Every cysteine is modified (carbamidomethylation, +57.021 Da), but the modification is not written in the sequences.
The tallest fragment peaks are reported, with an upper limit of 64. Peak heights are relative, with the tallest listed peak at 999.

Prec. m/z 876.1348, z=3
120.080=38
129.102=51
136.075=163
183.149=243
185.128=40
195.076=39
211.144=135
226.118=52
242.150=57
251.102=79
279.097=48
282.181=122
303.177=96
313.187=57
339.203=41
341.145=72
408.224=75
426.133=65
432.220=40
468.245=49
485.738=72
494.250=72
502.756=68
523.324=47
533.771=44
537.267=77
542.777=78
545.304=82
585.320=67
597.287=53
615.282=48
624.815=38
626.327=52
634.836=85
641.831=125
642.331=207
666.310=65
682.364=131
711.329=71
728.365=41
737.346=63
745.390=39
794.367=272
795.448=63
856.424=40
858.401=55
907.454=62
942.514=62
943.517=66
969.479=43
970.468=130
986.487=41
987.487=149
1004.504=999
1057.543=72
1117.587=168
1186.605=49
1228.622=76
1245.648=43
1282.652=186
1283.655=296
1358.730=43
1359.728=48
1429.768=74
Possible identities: {"QM[Oxidation]KDILGANPIAIQIPIGAEENFK": 0.99}
PTMs: oxidation on M2
Molecular formula: C117H192N30O36S
Calculated monoisotopic mass: 2625.3836 Da
Share of listed intensity explained: 64%
Protein: Elongation factor G (fusA, A0A0S3UJJ2)
Position in protein: 153-176
Residues the ladder does not order: Q1-L6, G7-N9, N22-K24
Peak assignments: 120.080: imm. F | 129.102: y1-H2O | 183.149: int(PI-CO) | 185.128: int(IA) | 211.144: int(PI) | 242.150: int(IQ) | 282.181: int(PIA) | 313.187: int(AIQ) | 339.203: int(QIP) | 408.224: y3 | 468.245: int(PIGAE) | 485.738: b9-NH3++ | 494.250: b9++ | 502.756: y9++ | 523.324: int(PIAIQ) | 533.771: b10-H2O++ | 537.267: y4 | 542.777: b10++ | 597.287: int(PIGAEE) | 615.282: b5-NH3 | 626.327: b12-NH3++ | 634.836: b12++ | 666.310: y5 | 728.365: b6-NH3 | 737.346: y6 | 745.390: b6 | 794.367: y7 | 856.424: b8-NH3 | 907.454: y8 | 969.479: b9-H2O | 970.468: b9-NH3 | 986.487: y9-H2O | 987.487: b9 | 1004.504: y9 | 1117.587: y10 | 1228.622: y11-NH3 | 1245.648: y11 | 1358.730: y12 | 1359.728: y12 isotope | 1429.768: y13

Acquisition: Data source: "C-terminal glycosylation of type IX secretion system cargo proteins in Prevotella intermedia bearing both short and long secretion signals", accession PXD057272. Source organism: Prevotella intermedia ATCC 25611 = DSM 20706. Recorded for this sample: strain: ATCC 25611; medium: brain-heart infusion and tryptic soy broth with hemin, vitamin K and cysteine; time: 24 h growth. The enzyme used for digestion was trypsin. Run on Orbitrap Fusion Lumos.